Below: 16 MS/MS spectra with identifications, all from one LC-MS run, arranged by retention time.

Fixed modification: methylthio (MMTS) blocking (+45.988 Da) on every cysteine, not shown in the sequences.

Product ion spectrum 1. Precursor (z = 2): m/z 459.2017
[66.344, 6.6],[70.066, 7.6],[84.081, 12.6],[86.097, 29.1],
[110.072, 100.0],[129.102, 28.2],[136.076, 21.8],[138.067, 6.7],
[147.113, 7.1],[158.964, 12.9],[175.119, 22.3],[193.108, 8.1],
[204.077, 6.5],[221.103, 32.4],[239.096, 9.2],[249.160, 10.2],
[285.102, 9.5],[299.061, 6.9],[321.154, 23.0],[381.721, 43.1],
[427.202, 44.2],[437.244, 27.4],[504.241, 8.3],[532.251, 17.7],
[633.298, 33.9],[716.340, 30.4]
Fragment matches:
- y1, 175.119
- y4, 532.251
- y5, 633.298
- b2, 285.102
- y6-CH4SO, 716.340
- b2-CH4SO, 221.103
- prec-CH4SO²⁺, 427.202
- imm. P, 70.066
- imm. H, 110.072
Putative IDs: {"HM[Oxidation]TPMER": "98%"}
Modified residues: oxidation on M2; Residues whose order the peaks leave open: H1-M2, P4-E6

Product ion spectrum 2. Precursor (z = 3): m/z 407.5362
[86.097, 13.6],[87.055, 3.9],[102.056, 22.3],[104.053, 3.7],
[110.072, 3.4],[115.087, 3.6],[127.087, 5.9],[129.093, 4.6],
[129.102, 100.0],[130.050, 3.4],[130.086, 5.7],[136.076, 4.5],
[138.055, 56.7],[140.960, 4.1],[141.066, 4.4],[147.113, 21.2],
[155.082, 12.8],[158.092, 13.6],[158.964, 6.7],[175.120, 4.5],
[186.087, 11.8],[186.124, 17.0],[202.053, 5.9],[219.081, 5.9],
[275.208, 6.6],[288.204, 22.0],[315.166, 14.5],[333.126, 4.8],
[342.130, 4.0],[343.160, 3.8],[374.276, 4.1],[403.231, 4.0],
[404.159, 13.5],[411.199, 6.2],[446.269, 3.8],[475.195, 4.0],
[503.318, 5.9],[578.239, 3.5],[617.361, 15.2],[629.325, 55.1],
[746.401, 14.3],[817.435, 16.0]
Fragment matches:
- y1, 147.113
- y2, 275.208
- y3, 374.276
- y4, 503.318
- y5, 617.361
- y6, 746.401
- y7, 817.435
- b2, 219.081
- b3, 333.126
- b4, 404.159
- b5, 475.195
- y1-H2O, 129.102
- y1-NH3, 130.086
- b2-CH4SO, 155.082
- b5-CH4SO, 411.199
- int(NEV), 343.160
- imm. N, 87.055
- imm. E, 102.056
- imm. M, 104.053
Putative IDs: {"AM[Oxidation]NAAENEVKK": "99%"}
Modified residues: oxidation on M2; Residues whose order the peaks leave open: A1-M2

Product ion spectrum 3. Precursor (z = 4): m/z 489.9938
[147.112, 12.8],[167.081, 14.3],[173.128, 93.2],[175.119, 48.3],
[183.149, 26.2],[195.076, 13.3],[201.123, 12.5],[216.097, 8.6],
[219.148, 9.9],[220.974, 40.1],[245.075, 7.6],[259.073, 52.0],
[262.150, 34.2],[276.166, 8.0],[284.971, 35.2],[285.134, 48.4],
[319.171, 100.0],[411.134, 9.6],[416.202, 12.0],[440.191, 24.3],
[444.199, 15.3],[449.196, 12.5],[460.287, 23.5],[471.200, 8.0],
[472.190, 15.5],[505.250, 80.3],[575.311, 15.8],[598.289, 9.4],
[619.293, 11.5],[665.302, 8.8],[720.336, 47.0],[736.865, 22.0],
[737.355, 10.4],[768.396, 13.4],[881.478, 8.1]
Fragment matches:
- y1, 175.119
- y2, 276.166
- y4, 460.287
- y5, 575.311
- y8³⁺, 319.171
- b2, 201.123
- a2, 173.128
- int(QSSH), 440.191
Putative IDs: {"SLFHTNQSSHDKDALTR": "90%"}
Modified residues: none; Residues whose order the peaks leave open: S1-L2, F3-S9, H10-K12, A14-L15

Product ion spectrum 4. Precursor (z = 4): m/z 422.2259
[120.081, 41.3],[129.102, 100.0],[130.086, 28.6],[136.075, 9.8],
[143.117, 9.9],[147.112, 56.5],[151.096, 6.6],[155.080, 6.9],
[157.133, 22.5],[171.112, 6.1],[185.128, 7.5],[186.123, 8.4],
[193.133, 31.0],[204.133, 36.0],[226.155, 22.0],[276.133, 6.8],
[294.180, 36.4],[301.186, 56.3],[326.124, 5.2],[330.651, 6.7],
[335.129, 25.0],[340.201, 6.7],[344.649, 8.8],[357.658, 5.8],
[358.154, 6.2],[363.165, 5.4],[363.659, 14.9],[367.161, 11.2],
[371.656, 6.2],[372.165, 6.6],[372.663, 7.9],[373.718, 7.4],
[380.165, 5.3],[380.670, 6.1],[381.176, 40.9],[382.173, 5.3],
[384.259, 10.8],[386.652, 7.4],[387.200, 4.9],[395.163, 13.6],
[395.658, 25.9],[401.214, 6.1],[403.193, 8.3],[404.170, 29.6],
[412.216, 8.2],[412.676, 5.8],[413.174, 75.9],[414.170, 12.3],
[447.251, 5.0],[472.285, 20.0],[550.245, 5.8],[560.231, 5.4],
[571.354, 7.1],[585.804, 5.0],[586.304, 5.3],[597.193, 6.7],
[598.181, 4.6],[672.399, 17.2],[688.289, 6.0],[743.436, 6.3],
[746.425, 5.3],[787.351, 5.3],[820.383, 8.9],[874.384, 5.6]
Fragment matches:
- y1, 147.112
- y2, 204.133
- y3, 301.186
- y3²⁺, 151.096
- b2, 185.128
- b4, 384.259
- b7, 746.425
- b7²⁺, 373.718
- b8²⁺, 447.251
- b10²⁺, 585.804
- y1-H2O, 129.102
- y1-NH3, 130.086
- y2-H2O, 186.123
- y4-NH3, 412.216
- a2, 157.133
- int(PQHFYN), 787.351
- imm. F, 120.081
- imm. Y, 136.075
- b10²⁺ isotope, 586.304
Putative IDs: {"ALKAPQHFYNSQPGK": "99%"}
Modified residues: none; Residues whose order the peaks leave open: A1-L2, K3-A4, P5-H7, Y9-N10, S11-Q12

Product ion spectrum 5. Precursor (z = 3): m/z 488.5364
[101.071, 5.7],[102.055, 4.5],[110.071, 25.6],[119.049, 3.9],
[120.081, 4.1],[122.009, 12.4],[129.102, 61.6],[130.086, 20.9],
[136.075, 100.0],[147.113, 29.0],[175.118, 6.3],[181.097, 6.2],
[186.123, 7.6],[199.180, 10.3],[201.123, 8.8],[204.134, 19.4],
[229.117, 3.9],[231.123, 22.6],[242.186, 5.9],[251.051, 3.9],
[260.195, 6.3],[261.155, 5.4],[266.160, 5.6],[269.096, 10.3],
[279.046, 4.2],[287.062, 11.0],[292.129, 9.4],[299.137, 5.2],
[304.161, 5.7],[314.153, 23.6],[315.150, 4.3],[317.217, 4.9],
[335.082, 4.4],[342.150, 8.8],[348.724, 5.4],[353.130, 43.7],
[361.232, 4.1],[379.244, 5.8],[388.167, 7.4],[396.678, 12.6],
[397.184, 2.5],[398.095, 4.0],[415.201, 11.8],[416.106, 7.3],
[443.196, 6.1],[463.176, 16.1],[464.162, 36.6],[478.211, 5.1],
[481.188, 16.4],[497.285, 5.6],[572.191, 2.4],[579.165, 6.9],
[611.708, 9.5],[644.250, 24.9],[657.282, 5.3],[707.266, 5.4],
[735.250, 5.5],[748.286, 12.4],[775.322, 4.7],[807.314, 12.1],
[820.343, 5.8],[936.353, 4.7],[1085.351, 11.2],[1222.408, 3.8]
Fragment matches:
- y1, 147.113
- y2, 204.134
- y3, 353.130
- y4, 481.188
- y5, 644.250
- y6, 807.314
- y7, 936.353
- y8, 1085.351
- y9, 1222.408
- y9²⁺, 611.708
- b2, 242.186
- b3, 379.244
- b5, 657.282
- b6, 820.343
- y1-H2O, 129.102
- y1-NH3, 130.086
- y2-H2O, 186.123
- y4-H2O, 463.176
- y4-NH3, 464.162
- b3-H2O, 361.232
- int(CE-CO), 251.051
- int(KH), 266.160
- int(CE), 279.046
- int(HC), 287.062
- int(YQ), 292.129
- int(QCG), 335.082
- int(HCE-H2O), 398.095
- int(HCE), 416.106
- int(HCEY), 579.165
- imm. Q, 101.071
- imm. E, 102.055
- imm. H, 110.071
- imm. Y, 136.075
Putative IDs: {"IKHCEYYQCGK": "99%"}
Modified residues: only the fixed ones; Residues whose order the peaks leave open: I1-K2

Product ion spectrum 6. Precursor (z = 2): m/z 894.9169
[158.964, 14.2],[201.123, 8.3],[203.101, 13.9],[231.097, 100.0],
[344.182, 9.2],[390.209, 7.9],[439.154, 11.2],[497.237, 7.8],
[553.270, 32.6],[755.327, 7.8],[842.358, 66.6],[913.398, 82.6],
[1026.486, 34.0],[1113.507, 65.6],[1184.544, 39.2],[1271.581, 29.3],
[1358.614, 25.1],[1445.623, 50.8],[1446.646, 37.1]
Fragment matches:
- y3, 390.209
- y4, 553.270
- y6, 755.327
- y7, 842.358
- y8, 913.398
- y9, 1026.486
- y10, 1113.507
- y11, 1184.544
- y12, 1271.581
- y13, 1358.614
- b2, 231.097
- b3, 344.182
- a2, 203.101
- int(IS), 201.123
Putative IDs: {"TEISSSASLASSDYSQR": "99%"}
Modified residues: none; Residues whose order the peaks leave open: T1-E2, S12-D13, S15-R17

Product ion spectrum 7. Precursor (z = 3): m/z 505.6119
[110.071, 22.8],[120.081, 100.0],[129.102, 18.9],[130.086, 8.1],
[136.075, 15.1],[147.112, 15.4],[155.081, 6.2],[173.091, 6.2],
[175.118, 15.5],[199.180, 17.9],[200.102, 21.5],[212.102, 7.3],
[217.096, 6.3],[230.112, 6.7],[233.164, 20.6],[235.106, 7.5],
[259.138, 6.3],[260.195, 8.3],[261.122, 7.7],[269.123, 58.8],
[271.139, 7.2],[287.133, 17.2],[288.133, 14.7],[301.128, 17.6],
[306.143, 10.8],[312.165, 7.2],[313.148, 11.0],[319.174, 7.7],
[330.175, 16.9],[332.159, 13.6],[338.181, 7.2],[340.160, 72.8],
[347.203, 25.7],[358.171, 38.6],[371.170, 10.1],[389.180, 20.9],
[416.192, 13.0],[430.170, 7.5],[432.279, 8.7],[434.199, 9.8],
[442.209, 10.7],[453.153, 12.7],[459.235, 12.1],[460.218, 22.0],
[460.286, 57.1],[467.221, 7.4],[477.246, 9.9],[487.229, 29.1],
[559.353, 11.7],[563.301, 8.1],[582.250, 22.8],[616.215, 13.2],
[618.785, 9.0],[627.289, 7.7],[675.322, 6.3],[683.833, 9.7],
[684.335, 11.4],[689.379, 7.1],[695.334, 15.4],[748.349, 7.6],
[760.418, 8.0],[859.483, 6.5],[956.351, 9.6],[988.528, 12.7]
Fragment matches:
- y1, 147.112
- y2, 260.195
- y4, 432.279
- y6, 689.379
- y7, 760.418
- y8, 859.483
- y9, 988.528
- y10²⁺, 563.301
- y1-H2O, 129.102
- y1-NH3, 130.086
- a2, 199.180
- imm. H, 110.071
- imm. Y, 136.075
Putative IDs: {"ILYHEVAQETALK": "90%"}
Modified residues: none; Residues whose order the peaks leave open: I1-Y3, Q8-E9, T10-A11

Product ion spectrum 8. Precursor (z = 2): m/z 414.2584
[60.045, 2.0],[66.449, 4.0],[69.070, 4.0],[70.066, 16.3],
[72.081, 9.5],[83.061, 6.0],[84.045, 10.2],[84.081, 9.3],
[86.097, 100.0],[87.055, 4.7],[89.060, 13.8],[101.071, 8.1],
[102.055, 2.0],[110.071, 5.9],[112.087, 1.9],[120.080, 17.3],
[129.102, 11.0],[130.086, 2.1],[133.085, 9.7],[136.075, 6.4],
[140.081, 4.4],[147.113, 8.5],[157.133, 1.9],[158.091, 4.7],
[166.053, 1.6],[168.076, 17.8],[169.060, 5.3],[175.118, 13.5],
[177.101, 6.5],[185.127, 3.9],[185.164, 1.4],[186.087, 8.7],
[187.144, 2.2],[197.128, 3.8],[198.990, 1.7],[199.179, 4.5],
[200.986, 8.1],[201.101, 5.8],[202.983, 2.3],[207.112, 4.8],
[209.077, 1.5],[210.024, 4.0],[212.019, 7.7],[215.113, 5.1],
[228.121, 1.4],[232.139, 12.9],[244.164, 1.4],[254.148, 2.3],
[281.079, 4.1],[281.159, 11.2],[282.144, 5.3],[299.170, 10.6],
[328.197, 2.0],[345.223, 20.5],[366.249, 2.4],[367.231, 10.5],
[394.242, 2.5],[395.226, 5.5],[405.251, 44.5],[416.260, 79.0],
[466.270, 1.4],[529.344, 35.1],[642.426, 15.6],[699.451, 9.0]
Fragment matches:
- y1, 175.118
- y2, 232.139
- y3, 345.223
- y4, 416.260
- y5, 529.344
- y6, 642.426
- y7, 699.451
- b2, 186.087
- b3, 299.170
- y2-NH3, 215.113
- y3-NH3, 328.197
- b2-H2O, 168.076
- b2-NH3, 169.060
- b3-H2O, 281.159
- b3-NH3, 282.144
- b4-H2O, 394.242
- b4-NH3, 395.226
- b5-NH3, 466.270
- a1, 101.071
- a2, 158.091
- prec-H2O²⁺, 405.251
- int(IA-CO), 157.133
- int(IA), 185.127
- imm. Q-NH3, 84.045
- imm. L/I, 86.097
- imm. R-NH3, 112.087
Putative IDs: {"QGLIALGR": "99%"}
Modified residues: none; Residues whose order the peaks leave open: none

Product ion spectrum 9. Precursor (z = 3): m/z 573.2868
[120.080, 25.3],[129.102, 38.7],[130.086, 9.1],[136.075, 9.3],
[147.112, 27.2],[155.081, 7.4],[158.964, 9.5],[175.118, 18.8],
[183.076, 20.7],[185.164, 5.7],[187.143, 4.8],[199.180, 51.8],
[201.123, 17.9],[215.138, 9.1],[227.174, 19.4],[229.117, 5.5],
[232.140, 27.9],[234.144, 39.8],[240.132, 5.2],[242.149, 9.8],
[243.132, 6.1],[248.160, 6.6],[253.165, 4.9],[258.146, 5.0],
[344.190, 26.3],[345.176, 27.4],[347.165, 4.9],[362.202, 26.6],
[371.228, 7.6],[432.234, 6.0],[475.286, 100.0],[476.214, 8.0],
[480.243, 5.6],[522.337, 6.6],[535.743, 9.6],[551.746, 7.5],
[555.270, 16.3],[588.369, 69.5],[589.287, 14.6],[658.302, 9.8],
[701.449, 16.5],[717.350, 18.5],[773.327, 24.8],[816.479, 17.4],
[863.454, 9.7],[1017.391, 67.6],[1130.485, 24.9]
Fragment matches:
- y1, 147.112
- y2, 234.144
- y3, 362.202
- y4, 475.286
- y5, 588.369
- y6, 701.449
- y7, 816.479
- b2, 258.146
- b3, 371.228
- b6, 658.302
- b7, 773.327
- b9, 1017.391
- b10, 1130.485
- y1-H2O, 129.102
- y1-NH3, 130.086
- y3-H2O, 344.190
- y3-NH3, 345.176
- b2-H2O, 240.132
- int(LL-CO), 199.180
- int(DL-CO), 201.123
- int(EL-CO), 215.138
- int(LL), 227.174
- int(DL), 229.117
- int(IQ), 242.149
- int(EL), 243.132
Putative IDs: {"KELGDDDEDLLIQSK": "99%"}
Modified residues: none; Residues whose order the peaks leave open: K1-E2, G4-D6

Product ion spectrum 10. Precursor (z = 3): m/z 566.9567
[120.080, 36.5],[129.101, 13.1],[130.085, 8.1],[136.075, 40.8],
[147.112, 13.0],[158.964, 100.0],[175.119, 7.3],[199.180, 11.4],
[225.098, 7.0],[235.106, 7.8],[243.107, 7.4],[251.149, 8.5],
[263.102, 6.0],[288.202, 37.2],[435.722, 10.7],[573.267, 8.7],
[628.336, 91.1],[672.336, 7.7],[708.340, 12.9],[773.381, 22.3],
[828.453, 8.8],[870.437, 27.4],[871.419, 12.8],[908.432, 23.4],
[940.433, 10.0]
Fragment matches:
- y1, 175.119
- y2, 288.202
- y5, 628.336
- y7, 828.453
- b2, 225.098
- b7, 708.340
- b9-H2O, 940.433
- int(GGQ), 243.107
- imm. Y, 136.075
Putative IDs: {"SHQLGGQYSIPQDLR": "90%"}
Modified residues: none; Residues whose order the peaks leave open: S1-H2, Q3-Q7, S9-I10, P11-D13

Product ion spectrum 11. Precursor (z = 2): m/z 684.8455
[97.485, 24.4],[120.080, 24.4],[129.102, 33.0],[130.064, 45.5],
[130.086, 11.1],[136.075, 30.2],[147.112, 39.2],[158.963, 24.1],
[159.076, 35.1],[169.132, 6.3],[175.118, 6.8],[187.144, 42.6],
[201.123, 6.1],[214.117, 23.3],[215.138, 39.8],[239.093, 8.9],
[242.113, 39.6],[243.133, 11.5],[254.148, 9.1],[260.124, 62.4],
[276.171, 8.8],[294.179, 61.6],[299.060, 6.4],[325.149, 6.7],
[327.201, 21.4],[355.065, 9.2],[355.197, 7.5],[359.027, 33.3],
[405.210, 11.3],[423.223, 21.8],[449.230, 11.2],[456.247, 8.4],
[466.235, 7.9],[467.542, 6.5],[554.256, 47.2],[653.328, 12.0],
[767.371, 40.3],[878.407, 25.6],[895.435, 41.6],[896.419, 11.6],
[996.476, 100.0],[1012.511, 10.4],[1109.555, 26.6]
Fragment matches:
- y1, 147.112
- y2, 294.179
- y3, 423.223
- y4, 554.256
- y5, 653.328
- y6, 767.371
- y7, 895.435
- y8, 996.476
- y9, 1109.555
- b2, 159.076
- b3, 260.124
- y1-H2O, 129.102
- y1-NH3, 130.086
- y2-H2O, 276.171
- y3-H2O, 405.210
- y7-NH3, 878.407
- b3-H2O, 242.113
- b4-H2O, 355.197
- b5-H2O, 456.247
- int(TL-CO), 187.144
- int(NV), 214.117
- int(TL), 215.138
- imm. F, 120.080
Putative IDs: {"TGTLTQNVMEFK": "99%"}
Modified residues: none; Residues whose order the peaks leave open: T1-G2

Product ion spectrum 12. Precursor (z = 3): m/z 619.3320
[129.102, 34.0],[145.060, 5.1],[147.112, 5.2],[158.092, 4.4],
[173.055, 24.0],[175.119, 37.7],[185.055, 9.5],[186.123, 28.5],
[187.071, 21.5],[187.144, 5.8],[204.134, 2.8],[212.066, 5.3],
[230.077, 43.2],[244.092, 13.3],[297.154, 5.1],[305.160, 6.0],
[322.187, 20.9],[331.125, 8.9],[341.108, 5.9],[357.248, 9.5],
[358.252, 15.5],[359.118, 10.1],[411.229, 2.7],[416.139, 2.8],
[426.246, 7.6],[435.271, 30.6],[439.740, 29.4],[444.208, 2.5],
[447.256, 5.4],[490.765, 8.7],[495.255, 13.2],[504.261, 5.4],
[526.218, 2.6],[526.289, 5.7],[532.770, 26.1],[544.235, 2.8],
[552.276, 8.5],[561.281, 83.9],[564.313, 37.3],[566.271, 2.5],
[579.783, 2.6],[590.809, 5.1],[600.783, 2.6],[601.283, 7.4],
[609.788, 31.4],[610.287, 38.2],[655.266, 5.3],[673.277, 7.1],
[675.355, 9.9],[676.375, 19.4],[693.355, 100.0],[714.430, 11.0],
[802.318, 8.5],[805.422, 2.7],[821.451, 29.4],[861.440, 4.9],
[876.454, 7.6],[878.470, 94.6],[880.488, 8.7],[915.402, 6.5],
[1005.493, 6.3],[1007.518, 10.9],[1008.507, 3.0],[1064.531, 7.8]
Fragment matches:
- y1, 175.119
- y2, 322.187
- y6, 676.375
- y7, 805.422
- y8, 876.454
- y9, 1005.493
- b6, 714.430
- b7²⁺, 426.246
- b8²⁺, 490.765
- b9²⁺, 526.289
- b10²⁺, 590.809
- y1-NH3, 158.092
- y2-NH3, 305.160
Putative IDs: {"RPFLSLHEAEPVTGFR": "90%"}
Modified residues: none; Residues whose order the peaks leave open: R1-L6, P11-G14

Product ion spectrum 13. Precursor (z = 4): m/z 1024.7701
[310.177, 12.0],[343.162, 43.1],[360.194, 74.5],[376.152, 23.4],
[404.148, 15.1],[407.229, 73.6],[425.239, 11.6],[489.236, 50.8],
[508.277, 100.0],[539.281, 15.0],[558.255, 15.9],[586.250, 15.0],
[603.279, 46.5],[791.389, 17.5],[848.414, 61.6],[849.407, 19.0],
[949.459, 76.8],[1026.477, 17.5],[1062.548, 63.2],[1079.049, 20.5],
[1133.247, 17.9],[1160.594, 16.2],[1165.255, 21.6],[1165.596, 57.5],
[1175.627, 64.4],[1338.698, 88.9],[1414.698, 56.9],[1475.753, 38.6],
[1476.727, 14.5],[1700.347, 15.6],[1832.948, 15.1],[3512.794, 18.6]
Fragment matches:
- y2, 310.177
- y3, 407.229
- y4, 508.277
- y7, 791.389
- y8, 848.414
- y9, 949.459
- y10, 1062.548
- y11, 1175.627
- y12, 1338.698
- y13, 1475.753
- y30³⁺, 1165.255
- b3, 360.194
- b4, 489.236
- b5, 603.279
- b4-CH4SO, 425.239
- b5-CH4SO, 539.281
- b5-NH3, 586.250
- b16-H2O, 1832.948
- int(VEN), 343.162
- int(M[Oxidation]VE), 376.152
- y30³⁺ isotope, 1165.596
Putative IDs: {"LM[Oxidation]VENPPPYILARPNEDNILEWHYIITGPADTPYK": "90%"}
Modified residues: oxidation on M2; Residues whose order the peaks leave open: L1-V3, P6-W22, P29-D31, Y34-K35

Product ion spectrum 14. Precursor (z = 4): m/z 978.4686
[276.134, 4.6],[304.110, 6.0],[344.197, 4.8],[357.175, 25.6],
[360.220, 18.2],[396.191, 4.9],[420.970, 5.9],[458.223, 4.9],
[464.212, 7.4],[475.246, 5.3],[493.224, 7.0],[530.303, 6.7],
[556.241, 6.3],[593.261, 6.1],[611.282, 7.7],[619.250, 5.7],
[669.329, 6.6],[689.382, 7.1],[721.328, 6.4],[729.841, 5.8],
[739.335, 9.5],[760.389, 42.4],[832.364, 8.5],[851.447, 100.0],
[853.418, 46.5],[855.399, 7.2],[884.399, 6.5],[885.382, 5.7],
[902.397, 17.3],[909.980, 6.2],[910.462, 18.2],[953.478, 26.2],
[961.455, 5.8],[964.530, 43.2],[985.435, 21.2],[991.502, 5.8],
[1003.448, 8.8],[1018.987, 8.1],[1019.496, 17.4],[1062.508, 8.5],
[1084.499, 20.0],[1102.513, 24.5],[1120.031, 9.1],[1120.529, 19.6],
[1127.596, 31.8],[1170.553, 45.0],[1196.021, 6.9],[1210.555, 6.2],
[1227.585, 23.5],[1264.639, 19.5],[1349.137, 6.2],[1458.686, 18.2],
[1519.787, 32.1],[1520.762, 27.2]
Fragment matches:
- y4, 530.303
- y7, 851.447
- y8, 964.530
- y9, 1127.596
- y10, 1264.639
- y13, 1519.787
- y13²⁺, 760.389
- y15²⁺, 853.418
- y17²⁺, 953.478
- y18²⁺, 1018.987
- y19²⁺, 1062.508
- y20²⁺, 1120.031
- y21²⁺, 1170.553
- b4, 464.212
- b5, 611.282
- b6, 739.335
- b7, 902.397
- b8, 1003.448
- b9, 1102.513
- b12, 1458.686
- b5-H2O, 593.261
- b6-H2O, 721.328
- b7-H2O, 884.399
- b7-NH3, 885.382
- b8-H2O, 985.435
- b9-H2O, 1084.499
- int(QF), 276.134
- int(LNE), 357.175
- int(NEIT), 458.223
- int(PSAHYL), 669.329
- y18²⁺ isotope, 1019.496
- y20²⁺ isotope, 1120.529
Putative IDs: {"FTSQFQYTVLNEITDSMSLGEPSAHYLPSHQLNR": "99%"}
Modified residues: none; Residues whose order the peaks leave open: F1-Q4, L10-E12, S18-L19, G20-E21, P22-A24, P28-H30, Q31-R34

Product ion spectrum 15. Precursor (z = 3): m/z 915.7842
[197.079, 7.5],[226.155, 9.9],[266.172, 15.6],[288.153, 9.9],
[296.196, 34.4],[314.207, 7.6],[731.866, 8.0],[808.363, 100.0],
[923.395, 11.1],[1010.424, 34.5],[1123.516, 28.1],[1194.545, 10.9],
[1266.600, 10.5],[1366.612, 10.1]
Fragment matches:
- y7, 808.363
- y8, 923.395
- y9, 1010.424
- y10, 1123.516
- y11, 1194.545
- y13, 1366.612
- b3, 314.207
- b3-H2O, 296.196
Putative IDs: {"VTIVADQFTQYLTAALSDPSNCITK": "90%"}
Modified residues: only the fixed ones; Residues whose order the peaks leave open: V1-I3, V4-L12, T13-A14, P19-K25

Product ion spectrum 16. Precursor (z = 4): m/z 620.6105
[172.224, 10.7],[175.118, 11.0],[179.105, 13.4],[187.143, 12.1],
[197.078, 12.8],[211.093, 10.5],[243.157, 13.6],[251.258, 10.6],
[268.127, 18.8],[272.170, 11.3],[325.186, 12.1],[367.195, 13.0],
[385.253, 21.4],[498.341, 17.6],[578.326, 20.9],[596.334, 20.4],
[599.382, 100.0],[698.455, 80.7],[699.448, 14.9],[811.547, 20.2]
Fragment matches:
- y1, 175.118
- y2, 272.170
- y3, 385.253
- y4, 498.341
- y5, 599.382
- y6, 698.455
- y7, 811.547
- b6, 596.334
- b6-H2O, 578.326
- int(PNI), 325.186
Putative IDs: {"APNITVPDYSIIPTSVLVTLLPR": "90%"}
Modified residues: none; Residues whose order the peaks leave open: A1-V6, P7-V16

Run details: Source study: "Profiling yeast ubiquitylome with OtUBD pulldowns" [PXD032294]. organism=Saccharomyces cerevisiae. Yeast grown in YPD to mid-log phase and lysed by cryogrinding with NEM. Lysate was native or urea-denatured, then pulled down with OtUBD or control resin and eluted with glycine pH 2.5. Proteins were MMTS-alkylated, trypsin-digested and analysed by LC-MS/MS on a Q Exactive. Digest: trypsin. Instrument used: Q Exactive.